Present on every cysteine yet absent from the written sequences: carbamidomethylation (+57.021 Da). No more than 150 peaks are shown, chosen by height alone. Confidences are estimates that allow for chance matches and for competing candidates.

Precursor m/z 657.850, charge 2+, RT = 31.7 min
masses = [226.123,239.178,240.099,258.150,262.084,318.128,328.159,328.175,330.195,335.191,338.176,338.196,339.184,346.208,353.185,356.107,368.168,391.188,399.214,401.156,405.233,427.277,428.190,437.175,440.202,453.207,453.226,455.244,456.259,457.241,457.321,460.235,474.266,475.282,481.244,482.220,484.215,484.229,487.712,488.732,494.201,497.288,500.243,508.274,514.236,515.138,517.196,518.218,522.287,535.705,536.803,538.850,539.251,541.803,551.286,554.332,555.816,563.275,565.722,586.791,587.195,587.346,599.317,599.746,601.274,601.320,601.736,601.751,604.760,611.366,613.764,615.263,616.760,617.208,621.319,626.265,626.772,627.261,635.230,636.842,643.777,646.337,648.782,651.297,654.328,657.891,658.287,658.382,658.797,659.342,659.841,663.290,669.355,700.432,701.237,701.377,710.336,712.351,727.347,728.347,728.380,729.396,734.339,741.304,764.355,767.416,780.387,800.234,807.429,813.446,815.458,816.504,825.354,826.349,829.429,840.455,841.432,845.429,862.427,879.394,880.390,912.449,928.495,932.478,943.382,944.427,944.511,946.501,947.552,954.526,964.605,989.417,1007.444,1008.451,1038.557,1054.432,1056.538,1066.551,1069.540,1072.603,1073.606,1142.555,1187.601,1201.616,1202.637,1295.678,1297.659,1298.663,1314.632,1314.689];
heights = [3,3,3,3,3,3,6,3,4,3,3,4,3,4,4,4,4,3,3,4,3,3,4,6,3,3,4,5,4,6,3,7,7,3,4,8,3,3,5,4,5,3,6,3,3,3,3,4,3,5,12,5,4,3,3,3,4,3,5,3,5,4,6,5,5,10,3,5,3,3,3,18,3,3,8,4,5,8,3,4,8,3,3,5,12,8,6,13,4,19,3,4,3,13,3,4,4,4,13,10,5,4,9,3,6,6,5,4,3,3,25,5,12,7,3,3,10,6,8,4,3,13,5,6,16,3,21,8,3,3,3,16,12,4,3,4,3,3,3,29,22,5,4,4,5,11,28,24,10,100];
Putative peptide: [Acetyl]-AEKEDLIQQAK - almost certain
Explained intensity: 31%; Backbone bonds with an ion: 8 of 10; Protein: 14-3-3-like protein (ywhaz, A0A8D0CNH8); Observed mass: 1313.685 Da; Stretches of unproven order: Q9-K11
Annotated peaks: int. QQA (328.159); y3 (346.208); b3-18 (353.185); y4-18 (456.259); y4-17 (457.241); y4 (474.266); b4-18 (482.220); b4 (500.243); y9^2+ (536.803); y5 (587.346); y10^2+ (601.320); b5 (615.263); y6 (700.432); b6-18 (710.336); y7 (815.458); b7 (841.432); y8 (944.511); y9 (1072.603); y9 isotope (1073.606); p (1314.689)

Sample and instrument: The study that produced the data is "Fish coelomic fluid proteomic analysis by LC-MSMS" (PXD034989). Cleavage enzyme: trypsin. MS instrument: timsTOF Pro.